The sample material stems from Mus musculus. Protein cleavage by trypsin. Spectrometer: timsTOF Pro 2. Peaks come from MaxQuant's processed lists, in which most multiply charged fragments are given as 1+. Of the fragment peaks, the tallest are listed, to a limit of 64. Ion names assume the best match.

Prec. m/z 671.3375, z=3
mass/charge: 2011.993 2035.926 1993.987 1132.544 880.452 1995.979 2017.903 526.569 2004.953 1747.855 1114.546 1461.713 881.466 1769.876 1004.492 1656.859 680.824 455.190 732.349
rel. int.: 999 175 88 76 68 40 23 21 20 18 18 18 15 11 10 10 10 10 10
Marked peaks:
mz,ion
880.452,y8
1004.492,b9
1114.546,b10-H2O
1132.544,b10
1769.876,y16
2011.993,p
Best candidate: ELGIHPYGHQPTATTFSR
Probability: 60%
Neutral mass: 2010.991 Da